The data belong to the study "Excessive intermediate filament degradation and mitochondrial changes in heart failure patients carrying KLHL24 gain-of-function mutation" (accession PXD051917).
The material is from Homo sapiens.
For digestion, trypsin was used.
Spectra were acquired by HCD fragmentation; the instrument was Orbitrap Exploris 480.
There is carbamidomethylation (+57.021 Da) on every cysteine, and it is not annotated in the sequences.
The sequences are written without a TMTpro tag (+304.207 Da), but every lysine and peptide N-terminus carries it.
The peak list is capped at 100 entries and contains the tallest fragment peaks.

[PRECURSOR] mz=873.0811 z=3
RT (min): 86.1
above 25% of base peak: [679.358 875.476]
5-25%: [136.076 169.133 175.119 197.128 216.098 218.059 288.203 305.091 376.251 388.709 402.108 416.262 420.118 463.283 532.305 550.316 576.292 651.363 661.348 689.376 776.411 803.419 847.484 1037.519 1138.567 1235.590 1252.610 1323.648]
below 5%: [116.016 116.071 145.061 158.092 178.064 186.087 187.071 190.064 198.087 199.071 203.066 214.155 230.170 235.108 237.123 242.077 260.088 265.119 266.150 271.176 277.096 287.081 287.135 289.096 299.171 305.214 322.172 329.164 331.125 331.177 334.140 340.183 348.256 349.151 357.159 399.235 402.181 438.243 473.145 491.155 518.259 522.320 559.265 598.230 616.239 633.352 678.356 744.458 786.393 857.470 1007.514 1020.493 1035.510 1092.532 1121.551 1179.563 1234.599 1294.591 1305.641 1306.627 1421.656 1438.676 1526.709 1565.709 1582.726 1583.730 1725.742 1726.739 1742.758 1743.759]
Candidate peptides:
1. ASSEPVCGSDANTYANLCQLR: 99%
Chemical formula: C101[13C]7H174N30[15N]2O39S2
Error: -0.7 ppm
Taxon: Homo sapiens
Neutral mass: 2616.221 Da
Ion assignments: 175.119 [y1], 288.203 [y2], 416.262 [y3], 576.292 [y4], 689.376 [y5], 803.419 [y6], 1037.519 [y8], 1138.567 [y9], 1252.610 [y10], 1323.648 [y11], 1438.676 [y12], 1582.726 [y14], 1742.758 [y15], 376.251 [b1], 463.283 [b2], 550.316 [b3], 679.358 [b4], 776.411 [b5], 875.476 [b6], 1035.510 [b7], 1092.532 [b8], 1179.563 [b9], 1294.591 [b10], 158.092 [y1-NH3], 271.176 [y2-NH3], 399.235 [y3-NH3], 559.265 [y4-NH3], 786.393 [y6-NH3], 1020.493 [y8-NH3], 1234.599 [y10-H2O], 1235.590 [y10-NH3], 1305.641 [y11-H2O], 1306.627 [y11-NH3], 1421.656 [y12-NH3], 1565.709 [y14-NH3], 532.305 [b3-H2O], 661.348 [b4-H2O], 857.470 [b6-H2O], 348.256 [a1], 522.320 [a3], 651.363 [a4], 847.484 [a6], 1007.514 [a7], 145.061 [int GS], 169.133 [int PV-CO], 186.087 [int AN], 187.071 [int DA], 190.064 [int CG-CO], 197.128 [int PV], 198.087 [int NT-H2O], 203.066 [int SD], 216.098 [int NT], 218.059 [int CG], 235.108 [int YA], 237.123 [int TY-CO], 242.077 [int GSD-H2O], 260.088 [int GSD], 265.119 [int TY], 287.081 [int CGS-H2O], 287.135 [int ANT], 289.096 [int CQ], 299.171 [int ANL], 305.091 [int CGS], 331.125 [int GSDA], 349.151 [int YAN], 357.159 [int PVC], 402.181 [int LCQ], 420.118 [int CGSD], 616.239 [int PVCGSD], 136.076 [immonium Y], 305.214 [tag ion], 1583.730 [y14 iso1], 1743.759 [y15 iso1]